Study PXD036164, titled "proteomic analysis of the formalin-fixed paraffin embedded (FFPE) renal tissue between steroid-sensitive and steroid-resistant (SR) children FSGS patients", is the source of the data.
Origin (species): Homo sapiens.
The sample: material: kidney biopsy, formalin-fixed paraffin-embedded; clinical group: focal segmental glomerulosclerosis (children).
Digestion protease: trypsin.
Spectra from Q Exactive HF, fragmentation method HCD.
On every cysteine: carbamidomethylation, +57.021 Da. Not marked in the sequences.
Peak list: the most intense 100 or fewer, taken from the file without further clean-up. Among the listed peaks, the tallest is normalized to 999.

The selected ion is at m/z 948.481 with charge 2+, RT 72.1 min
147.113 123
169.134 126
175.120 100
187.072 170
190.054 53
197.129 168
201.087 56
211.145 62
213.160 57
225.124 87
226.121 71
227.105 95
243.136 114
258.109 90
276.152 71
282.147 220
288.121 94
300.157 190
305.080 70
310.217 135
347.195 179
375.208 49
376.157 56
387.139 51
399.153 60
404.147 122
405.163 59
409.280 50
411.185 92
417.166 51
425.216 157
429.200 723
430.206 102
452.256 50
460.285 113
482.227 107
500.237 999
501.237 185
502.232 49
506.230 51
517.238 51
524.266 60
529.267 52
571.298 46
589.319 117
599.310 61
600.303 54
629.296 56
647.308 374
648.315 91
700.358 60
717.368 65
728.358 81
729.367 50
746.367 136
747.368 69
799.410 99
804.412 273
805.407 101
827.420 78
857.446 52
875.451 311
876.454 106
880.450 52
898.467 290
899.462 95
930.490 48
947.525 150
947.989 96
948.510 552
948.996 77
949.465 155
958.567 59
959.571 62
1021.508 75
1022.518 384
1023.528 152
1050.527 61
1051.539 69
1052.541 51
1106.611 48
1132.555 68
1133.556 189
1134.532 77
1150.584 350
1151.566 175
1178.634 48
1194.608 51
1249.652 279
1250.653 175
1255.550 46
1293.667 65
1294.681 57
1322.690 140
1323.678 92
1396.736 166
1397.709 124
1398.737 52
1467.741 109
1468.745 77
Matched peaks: y1 +K (147.113); y2 +E (276.152); y3 +A (347.195); y4 +L (460.285); y5 +E (589.319); y6 +Q (717.368); y7 +S (804.412); y8 +A (875.451); y9 +F (1022.518); y10 +Q (1150.584); y11 +V (1249.652); y12 +F (1396.736); y13 +A (1467.741); y15 2+ +GE (827.420); b2 +(fo)-IT (243.136); b3 +G (300.157); b4 +E (429.200); b5 +A (500.237); b6 +F (647.308); b7 +V (746.367); b9 +QF (1021.508); y5-H2O (571.298); y6-NH3 (700.358); y8-H2O (857.446); y10-H2O (1132.555); y10-NH3 (1133.556); b2-H2O (225.124); b3-H2O (282.147); b4-H2O (411.185); b5-H2O (482.227); b6-H2O (629.296); b7-H2O (728.358); internal-GE (187.072); internal-EA (201.087); internal-QE (258.109); internal-TGE (288.121); b4 M+1 (430.206); b5 M+1 (501.237); b6 M+1 (648.315); b7-H2O M+1 (729.367); b7 M+1 (747.368); y8 M+1 (876.454); y9 M+1 (1023.528); y11 M+1 (1250.653); y13 M+1 (1468.745)
Shortlist:
#1 (fo)-ITGEAFVQFASQELAEK: 85%
Chemical formula: C85H130N20O29
Monoisotopic mass: 1894.9313 Da
Backbone bonds with an ion: 15 of 16
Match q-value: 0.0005
Taxon: Homo sapiens